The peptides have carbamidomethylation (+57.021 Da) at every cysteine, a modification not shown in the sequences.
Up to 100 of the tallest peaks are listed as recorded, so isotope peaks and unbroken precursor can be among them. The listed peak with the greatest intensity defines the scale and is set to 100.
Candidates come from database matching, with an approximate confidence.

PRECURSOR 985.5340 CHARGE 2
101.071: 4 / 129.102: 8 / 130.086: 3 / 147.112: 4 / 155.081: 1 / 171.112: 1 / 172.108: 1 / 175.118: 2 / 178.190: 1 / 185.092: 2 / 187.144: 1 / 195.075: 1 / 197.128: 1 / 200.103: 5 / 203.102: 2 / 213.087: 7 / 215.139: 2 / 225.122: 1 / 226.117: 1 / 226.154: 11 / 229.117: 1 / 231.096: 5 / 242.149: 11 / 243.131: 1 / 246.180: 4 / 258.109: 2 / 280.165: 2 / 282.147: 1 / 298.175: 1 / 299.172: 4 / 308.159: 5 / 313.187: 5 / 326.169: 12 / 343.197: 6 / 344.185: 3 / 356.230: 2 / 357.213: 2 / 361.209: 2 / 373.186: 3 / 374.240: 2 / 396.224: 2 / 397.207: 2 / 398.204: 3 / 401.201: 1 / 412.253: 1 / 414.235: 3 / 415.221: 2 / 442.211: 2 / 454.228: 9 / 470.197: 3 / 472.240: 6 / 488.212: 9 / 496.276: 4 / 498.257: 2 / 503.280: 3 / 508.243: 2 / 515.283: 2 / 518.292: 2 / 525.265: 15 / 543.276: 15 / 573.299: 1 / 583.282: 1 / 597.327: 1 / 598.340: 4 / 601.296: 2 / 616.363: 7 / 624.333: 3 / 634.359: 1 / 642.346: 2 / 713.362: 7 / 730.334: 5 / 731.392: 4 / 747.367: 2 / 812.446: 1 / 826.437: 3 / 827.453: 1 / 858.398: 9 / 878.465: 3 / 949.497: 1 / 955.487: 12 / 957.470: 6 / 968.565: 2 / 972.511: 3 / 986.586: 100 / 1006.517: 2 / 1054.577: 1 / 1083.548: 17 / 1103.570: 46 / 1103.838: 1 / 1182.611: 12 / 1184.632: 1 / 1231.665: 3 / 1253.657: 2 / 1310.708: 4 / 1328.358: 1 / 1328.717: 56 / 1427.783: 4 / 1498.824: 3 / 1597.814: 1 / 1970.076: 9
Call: ETLQAVPKPGAFDLEQVK (confident)
Modifications: none
Elemental formula: C89H144N22O28
Monoisotopic mass: 1969.0520 Da
Error: +0.7 ppm
Share of listed intensity explained: 56%
Bond coverage: 16 of 17
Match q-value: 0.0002
Peaks accounted for: imm. Q (101.07); y1-18 (129.10); y1-17 (130.09); y1 (147.11); internal-PG (155.08); internal-AV (171.11); internal-QA-28 (172.11); internal-TL-28 (187.14); internal-VP (197.13); internal-QA (200.10); a2 (203.10); b2-18 (213.09); internal-TL (215.14); internal-LE-18 (225.12); internal-PGA (226.12); internal-PK (226.15); internal-DL (229.12); b2 (231.10); internal-LQ (242.15); internal-LE (243.13); y2 (246.18); internal-EQ (258.11); internal-QAV (299.17); internal-LQA (313.19); b3-18 (326.17); internal-TLQ (343.20); b3 (344.19); y3-18 (356.23); y3-17 (357.21); internal-PGAF (373.19); y3 (374.24); internal-QAVP (396.22); internal-LQAV (412.25); internal-TLQA (414.24); b4-18 (454.23); b4 (472.24); internal-PGAFD (488.21); y4 (503.28); a5 (515.28); b5-18 (525.27); b5 (543.28); internal-PGAFDL (601.30); y5 (616.36); b6-18 (624.33); b6 (642.35); y6 (731.39); y7 (878.47); y8 (949.50); y9 (1006.52); y10 (1103.57); y11 (1231.67); y12-18 (1310.71); y12 (1328.72); y13 (1427.78); y14 (1498.82)

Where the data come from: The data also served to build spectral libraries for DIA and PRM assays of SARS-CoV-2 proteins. Protein digestion was performed with trypsin. Instrument | Orbitrap Fusion Lumos.